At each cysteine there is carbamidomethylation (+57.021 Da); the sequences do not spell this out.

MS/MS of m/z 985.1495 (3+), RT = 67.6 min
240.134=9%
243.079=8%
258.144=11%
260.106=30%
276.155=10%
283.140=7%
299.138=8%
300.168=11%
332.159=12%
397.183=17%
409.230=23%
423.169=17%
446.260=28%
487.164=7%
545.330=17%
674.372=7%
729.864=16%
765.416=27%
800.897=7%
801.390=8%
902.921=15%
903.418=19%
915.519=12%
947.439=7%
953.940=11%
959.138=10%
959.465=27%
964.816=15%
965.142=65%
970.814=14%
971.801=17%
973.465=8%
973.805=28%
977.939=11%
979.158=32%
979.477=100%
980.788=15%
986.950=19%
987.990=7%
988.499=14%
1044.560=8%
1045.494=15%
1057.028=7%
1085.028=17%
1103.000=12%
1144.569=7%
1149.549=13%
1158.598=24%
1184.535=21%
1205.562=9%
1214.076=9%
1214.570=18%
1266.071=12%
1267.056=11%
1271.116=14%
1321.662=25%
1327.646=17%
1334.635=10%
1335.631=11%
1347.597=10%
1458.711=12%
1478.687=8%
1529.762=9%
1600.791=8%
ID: (carb)-QKNLEEGHSSTVAAHYNELQEVGLEK (prob. 0.99)
Molecular formula: C125H197N37O46 | Calculated mass: 2952.4213 Da | Intensity explained: 37% | Cleavages seen: 16 of 25 | Protein match: mRNA cap guanine-N(7) methyltransferase (RNMT, O43148) | Location: 138-163
Identified fragments:
258.144,y2-H2O+
276.155,y2+
283.140,b2-NH3+
300.168,b2+
397.183,b3-NH3+
446.260,y4+
545.330,y5+
674.372,y6+
729.864,y12++
800.897,y14++
915.519,y8+
979.158,prec-H2O+++
987.990,y18++
988.499,y18++ isotope
1044.560,y9+
1085.028,y20++
1149.549,y21++
1158.598,y10+
1205.562,y22-NH3++
1214.076,y22++
1214.570,y22++ isotope
1321.662,y11+
1327.646,y24++
1335.631,b12-H2O+
1458.711,y12+
1478.687,b14-NH3+
1529.762,y13+
1600.791,y14+

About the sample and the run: The sample was sourced from Homo sapiens. Conditions of this sample: strain: LoVo. The digesting enzyme was trypsin. Fragmentation was done with HCD.